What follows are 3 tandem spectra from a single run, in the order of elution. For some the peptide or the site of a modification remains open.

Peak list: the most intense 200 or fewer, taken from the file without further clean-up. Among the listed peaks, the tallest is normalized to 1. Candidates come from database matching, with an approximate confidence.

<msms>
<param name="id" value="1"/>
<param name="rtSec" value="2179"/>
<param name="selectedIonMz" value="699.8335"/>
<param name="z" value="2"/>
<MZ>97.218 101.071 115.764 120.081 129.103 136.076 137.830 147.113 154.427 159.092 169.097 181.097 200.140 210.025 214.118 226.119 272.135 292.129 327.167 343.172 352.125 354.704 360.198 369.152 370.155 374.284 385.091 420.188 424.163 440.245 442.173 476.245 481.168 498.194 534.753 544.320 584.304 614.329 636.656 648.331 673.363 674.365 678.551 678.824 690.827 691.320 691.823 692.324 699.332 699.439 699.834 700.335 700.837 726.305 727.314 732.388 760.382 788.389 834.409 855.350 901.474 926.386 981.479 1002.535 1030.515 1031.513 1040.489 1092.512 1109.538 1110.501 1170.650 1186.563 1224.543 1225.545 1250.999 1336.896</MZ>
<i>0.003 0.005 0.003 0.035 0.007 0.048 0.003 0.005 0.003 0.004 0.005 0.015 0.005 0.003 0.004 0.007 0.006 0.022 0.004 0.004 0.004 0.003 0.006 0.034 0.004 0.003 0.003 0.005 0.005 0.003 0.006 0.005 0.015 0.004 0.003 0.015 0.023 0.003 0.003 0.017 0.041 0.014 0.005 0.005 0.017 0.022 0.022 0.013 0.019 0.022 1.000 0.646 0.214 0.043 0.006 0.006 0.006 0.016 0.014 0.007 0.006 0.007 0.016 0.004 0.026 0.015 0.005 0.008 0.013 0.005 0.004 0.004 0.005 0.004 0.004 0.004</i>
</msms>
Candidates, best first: {"RN(-17.03)DEIDEALANR": "65%", "something else": "35%"}
Fragment assignments: 360.198 [y3 +ANR], 544.320 [y5 +AL], 673.363 [y6 +E], 788.389 [y7 +D], 901.474 [y8 +I], 1030.515 [y9 +E], 369.152 [b3 +RN(-17.03)D], 498.194 [b4 +E], 726.305 [b6 +ID], 855.350 [b7 +E], 926.386 [b8 +A], 1110.501 [b10 +LA], 1224.543 [b11 +N], 272.135 [y2-NH3], 343.172 [y3-NH3], 352.125 [b3-NH3], 481.168 [b4-NH3], 690.827 [parent-H2O(2+)], 691.320 [parent-NH3(2+)], 699.834 [parent(2+)], 370.155 [b3+i], 674.365 [y6+i], 691.823 [parent-NH3(2+)+i], 692.324 [parent-NH3(2+)+2i], 700.335 [parent(2+)+i], 700.837 [parent(2+)+2i], 727.314 [b6+i], 1031.513 [y9+i], 1225.545 [b11+i]

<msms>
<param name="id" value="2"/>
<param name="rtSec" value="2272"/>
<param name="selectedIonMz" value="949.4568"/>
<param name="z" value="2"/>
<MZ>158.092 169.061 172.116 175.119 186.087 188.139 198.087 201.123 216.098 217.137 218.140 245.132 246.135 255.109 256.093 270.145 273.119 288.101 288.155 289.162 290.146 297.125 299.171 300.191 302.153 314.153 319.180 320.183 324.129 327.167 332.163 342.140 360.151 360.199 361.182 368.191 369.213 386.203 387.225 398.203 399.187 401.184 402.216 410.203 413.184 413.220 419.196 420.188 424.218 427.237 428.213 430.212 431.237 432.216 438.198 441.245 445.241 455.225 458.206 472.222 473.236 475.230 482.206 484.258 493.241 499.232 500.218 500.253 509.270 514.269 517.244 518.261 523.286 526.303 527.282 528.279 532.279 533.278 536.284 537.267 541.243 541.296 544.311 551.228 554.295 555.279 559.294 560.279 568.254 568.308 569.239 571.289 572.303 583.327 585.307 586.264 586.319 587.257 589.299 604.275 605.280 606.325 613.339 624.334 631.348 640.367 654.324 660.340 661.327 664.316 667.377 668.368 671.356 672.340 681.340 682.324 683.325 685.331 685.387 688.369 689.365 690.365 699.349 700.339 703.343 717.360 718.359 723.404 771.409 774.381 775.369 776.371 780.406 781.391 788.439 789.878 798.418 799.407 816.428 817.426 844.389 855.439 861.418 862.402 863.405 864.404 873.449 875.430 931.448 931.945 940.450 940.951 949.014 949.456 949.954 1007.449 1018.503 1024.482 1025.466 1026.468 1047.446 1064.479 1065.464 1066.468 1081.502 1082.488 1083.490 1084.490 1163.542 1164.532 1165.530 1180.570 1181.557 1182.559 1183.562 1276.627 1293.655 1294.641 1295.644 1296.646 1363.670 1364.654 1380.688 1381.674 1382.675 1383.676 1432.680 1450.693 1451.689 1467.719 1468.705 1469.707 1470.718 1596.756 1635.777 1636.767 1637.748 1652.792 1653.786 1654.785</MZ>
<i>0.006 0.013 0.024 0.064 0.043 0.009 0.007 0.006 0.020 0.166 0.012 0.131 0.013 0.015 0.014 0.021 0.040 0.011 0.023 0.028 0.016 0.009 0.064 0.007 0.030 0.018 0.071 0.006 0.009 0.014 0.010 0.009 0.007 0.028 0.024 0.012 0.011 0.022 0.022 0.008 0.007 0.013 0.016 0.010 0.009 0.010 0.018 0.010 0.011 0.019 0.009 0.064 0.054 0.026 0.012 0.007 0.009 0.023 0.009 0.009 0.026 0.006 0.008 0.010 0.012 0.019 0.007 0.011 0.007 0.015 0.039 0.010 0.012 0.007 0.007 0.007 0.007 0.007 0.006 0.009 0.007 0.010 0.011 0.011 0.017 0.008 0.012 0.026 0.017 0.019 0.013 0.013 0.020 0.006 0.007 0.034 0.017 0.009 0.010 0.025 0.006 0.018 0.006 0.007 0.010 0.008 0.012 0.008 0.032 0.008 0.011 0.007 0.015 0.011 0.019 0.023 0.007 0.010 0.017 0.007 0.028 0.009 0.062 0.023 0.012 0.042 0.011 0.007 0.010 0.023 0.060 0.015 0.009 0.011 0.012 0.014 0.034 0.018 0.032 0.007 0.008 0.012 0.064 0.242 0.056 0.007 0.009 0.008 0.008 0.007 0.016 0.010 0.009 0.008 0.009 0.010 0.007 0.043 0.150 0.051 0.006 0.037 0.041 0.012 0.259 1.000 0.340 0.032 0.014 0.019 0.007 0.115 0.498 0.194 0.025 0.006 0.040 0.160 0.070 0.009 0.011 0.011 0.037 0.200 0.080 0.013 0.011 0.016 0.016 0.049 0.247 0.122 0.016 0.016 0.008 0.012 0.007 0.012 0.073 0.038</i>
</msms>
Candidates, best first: {"MLGQSSLVGYSNTQAAN(+0.98)R": "70%", "MLGQSSLVGYSNTQ(+0.98)AANR": "25%", "MLGQSSLVGYSN(+0.98)TQAANR": "5%"}
Protein: Phycobilisome 8.9 kDa linker polypeptide, phycocyanin-associated, rod (cpcD, P73202)
Fragment assignments for the leading candidate: 175.119 [y1 +R], 290.146 [y2 +N(+0.98)], 361.182 [y3 +A], 432.216 [y4 +A], 560.279 [y5 +Q], 661.327 [y6 +T], 775.369 [y7 +N], 862.402 [y8 +S], 1025.466 [y9 +Y], 1082.488 [y10 +G], 1181.557 [y11 +V], 1294.641 [y12 +L], 1381.674 [y13 +S], 1468.705 [y14 +S], 1596.756 [y15 +Q], 1653.786 [y16 +G], 245.132 [b2 +ML], 302.153 [b3 +G], 430.212 [b4 +Q], 517.244 [b5 +S], 604.275 [b6 +S], 717.360 [b7 +L], 816.428 [b8 +V], 873.449 [b9 +G], 158.092 [y1-NH3], 273.119 [y2-NH3], 844.389 [y8-H2O], 1007.449 [y9-H2O], 1064.479 [y10-H2O], 1065.464 [y10-NH3], 1163.542 [y11-H2O], 1164.532 [y11-NH3], 1276.627 [y12-H2O], 1363.670 [y13-H2O], 1364.654 [y13-NH3], 1450.693 [y14-H2O], 1451.689 [y14-NH3], 789.878 [y15-H2O(2+)], 1635.777 [y16-H2O], 1636.767 [y16-NH3], 875.430 [y17-NH3(2+)], 413.184 [b4-NH3], 499.232 [b5-H2O], 500.218 [b5-NH3], 586.264 [b6-H2O], 699.349 [b7-H2O], 700.339 [b7-NH3], 798.418 [b8-H2O], 799.407 [b8-NH3], 855.439 [b9-H2O], 1018.503 [b10-H2O], 217.137 [a2], 402.216 [a4], 689.365 [a7], 788.439 [a8], 940.450 [parent-H2O(2+)], 949.456 [parent(2+)], 186.087 [internal-GQ], 198.087 [internal-QS-H2O], 201.123 [internal-SL], 216.098 [internal-QS], 270.145 [internal-SSL-H2O], 288.155 [internal-SSL], 299.171 [internal-LGQ], 300.191 [internal-SLV], 360.151 [internal-GQSS], 386.203 [internal-LGQS], 387.225 [internal-SSLV], 218.140 [a2+i], 246.135 [b2+i], 605.280 [b6+i], 690.365 [a7+i], 718.359 [b7+i], 776.371 [y7+i], 817.426 [b8+i], 863.405 [y8+i], 864.404 [y8+2i], 940.951 [parent-H2O(2+)+i], 949.954 [parent(2+)+i], 1026.468 [y9+i], 1066.468 [y10-NH3+i], 1083.490 [y10+i], 1084.490 [y10+2i], 1165.530 [y11-NH3+i], 1182.559 [y11+i], 1183.562 [y11+2i], 1295.644 [y12+i], 1296.646 [y12+2i], 1382.675 [y13+i], 1383.676 [y13+2i], 1469.707 [y14+i], 1470.718 [y14+2i], 1654.785 [y16+i]

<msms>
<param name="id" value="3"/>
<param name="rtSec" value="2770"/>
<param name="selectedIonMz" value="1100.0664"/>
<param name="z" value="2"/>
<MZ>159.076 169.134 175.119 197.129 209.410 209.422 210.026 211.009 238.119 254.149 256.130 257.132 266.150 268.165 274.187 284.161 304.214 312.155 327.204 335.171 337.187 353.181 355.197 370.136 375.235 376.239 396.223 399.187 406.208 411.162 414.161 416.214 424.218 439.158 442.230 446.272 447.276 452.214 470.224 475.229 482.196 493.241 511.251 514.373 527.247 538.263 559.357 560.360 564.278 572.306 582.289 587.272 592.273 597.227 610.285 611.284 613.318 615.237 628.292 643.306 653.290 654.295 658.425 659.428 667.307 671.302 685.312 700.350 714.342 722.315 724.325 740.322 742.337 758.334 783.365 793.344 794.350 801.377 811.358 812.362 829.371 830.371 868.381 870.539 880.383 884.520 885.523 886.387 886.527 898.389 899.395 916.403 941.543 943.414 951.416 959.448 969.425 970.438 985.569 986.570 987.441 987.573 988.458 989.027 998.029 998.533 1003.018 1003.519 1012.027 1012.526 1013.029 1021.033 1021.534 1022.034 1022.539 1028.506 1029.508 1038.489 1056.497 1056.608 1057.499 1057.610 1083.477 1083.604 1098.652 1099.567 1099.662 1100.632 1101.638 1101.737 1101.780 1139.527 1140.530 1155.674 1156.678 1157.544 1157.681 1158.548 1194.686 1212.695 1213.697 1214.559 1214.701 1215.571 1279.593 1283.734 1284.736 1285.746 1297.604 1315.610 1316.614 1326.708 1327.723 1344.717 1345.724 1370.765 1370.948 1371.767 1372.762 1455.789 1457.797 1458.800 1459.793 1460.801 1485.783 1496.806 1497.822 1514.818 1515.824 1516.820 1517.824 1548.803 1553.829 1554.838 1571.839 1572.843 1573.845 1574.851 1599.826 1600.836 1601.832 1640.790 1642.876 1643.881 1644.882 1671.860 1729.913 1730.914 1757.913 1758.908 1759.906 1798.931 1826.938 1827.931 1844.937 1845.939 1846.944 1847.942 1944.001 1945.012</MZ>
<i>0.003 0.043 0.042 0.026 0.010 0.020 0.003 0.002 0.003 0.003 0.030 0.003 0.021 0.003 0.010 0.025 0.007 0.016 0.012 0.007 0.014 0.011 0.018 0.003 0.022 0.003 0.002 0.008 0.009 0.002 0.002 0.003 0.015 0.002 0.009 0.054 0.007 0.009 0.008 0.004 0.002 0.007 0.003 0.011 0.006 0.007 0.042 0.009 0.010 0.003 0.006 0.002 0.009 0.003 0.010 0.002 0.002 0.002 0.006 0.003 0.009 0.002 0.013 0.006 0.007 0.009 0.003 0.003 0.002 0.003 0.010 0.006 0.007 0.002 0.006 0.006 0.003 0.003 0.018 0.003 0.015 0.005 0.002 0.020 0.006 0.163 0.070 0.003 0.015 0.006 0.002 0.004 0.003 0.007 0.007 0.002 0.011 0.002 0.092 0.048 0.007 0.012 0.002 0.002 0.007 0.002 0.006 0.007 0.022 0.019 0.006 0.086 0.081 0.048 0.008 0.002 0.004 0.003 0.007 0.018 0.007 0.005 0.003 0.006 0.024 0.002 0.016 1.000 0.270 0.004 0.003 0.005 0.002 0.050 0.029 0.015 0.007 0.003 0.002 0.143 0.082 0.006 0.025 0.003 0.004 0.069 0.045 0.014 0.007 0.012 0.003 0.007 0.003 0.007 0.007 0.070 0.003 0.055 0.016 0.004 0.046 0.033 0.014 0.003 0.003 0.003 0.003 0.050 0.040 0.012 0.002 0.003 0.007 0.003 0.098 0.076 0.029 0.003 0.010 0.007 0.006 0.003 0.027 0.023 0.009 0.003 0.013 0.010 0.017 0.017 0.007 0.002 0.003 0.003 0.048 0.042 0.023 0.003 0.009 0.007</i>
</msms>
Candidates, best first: {"SAPVS(+27.99)SAGGSSAGGLTPEVIATVR": "55%", "SAPVSS(+27.99)AGGSSAGGLTPEVIATVR": "35%"}
Protein: Carboxysome assembly protein CcmM (ccmM, P72758)
Fragment assignments for the leading candidate: 175.119 [y1 +R], 274.187 [y2 +V], 375.235 [y3 +T], 446.272 [y4 +A], 559.357 [y5 +I], 658.425 [y6 +V], 884.520 [y8 +PE], 985.569 [y9 +T], 1155.674 [y11 +GL], 1212.695 [y12 +G], 1283.734 [y13 +A], 1370.765 [y14 +S], 1457.797 [y15 +S], 1514.818 [y16 +G], 1571.839 [y17 +G], 1642.876 [y18 +A], 1729.913 [y19 +S], 1844.937 [y20 +S(+27.99)], 1944.001 [y21 +V], 1021.033 [y22(2+) +P], 159.076 [b2 +SA], 256.130 [b3 +P], 355.197 [b4 +V], 470.224 [b5 +S(+27.99)], 628.292 [b7 +SA], 685.312 [b8 +G], 742.337 [b9 +G], 829.371 [b10 +S], 916.403 [b11 +S], 987.441 [b12 +A], 1214.559 [b15 +GGL], 1315.610 [b16 +T], 1640.790 [b19 +PEV], 1194.686 [y12-H2O], 1496.806 [y16-H2O], 1553.829 [y17-H2O], 1826.938 [y20-H2O], 1012.027 [y22-H2O(2+)], 238.119 [b3-H2O], 337.187 [b4-H2O], 452.214 [b5-H2O], 610.285 [b7-H2O], 667.307 [b8-H2O], 724.325 [b9-H2O], 811.358 [b10-H2O], 898.389 [b11-H2O], 969.425 [b12-H2O], 1083.477 [b14-H2O], 1297.604 [b16-H2O], 327.204 [a4], 442.230 [a5], 714.342 [a9], 801.377 [a10], 959.448 [a12], 169.134 [internal-PV-CO], 197.129 [internal-PV], 268.165 [internal-APV], 312.155 [internal-PVS(+27.99)], 399.187 [internal-PVS(+27.99)S], 527.247 [internal-PVS(+27.99)SAG], 257.132 [b3+i], 376.239 [y3+i], 447.276 [y4+i], 560.360 [y5+i], 611.284 [b7-H2O+i], 659.428 [y6+i], 812.362 [b10-H2O+i], 830.371 [b10+i], 885.523 [y8+i], 886.527 [y8+2i], 899.395 [b11-H2O+i], 986.570 [y9+i], 987.573 [y9+2i], 1012.526 [y22-H2O(2+)+i], 1013.029 [y22-H2O(2+)+2i], 1021.534 [y22(2+)+i], 1022.034 [y22(2+)+2i], 1022.539 [y22(2+)+3i], 1156.678 [y11+i], 1157.681 [y11+2i], 1213.697 [y12+i], 1214.701 [y12+2i], 1215.571 [b15+i], 1284.736 [y13+i], 1285.746 [y13+2i], 1316.614 [b16+i], 1371.767 [y14+i], 1372.762 [y14+2i], 1458.800 [y15+i], 1459.793 [y15+2i], 1460.801 [y15+3i], 1497.822 [y16-H2O+i], 1515.824 [y16+i], 1516.820 [y16+2i], 1517.824 [y16+3i], 1554.838 [y17-H2O+i], 1572.843 [y17+i], 1573.845 [y17+2i], 1574.851 [y17+3i], 1643.881 [y18+i], 1644.882 [y18+2i], 1730.914 [y19+i], 1827.931 [y20-H2O+i], 1845.939 [y20+i], 1846.944 [y20+2i], 1847.942 [y20+3i], 1945.012 [y21+i]

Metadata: The biological source of the sample is Synechocystis sp. PCC 6803 substr. GT-I. Sample conditions: strain: PCC 6803 substrain GT-I; material: cells; medium: BG-11; setting: turbidostat photobioreactor, artificial day-night light regime, 7% CO2. For digestion, trypsin was used. Mass spectrometer: Q Exactive HF. Fragmentation method: HCD.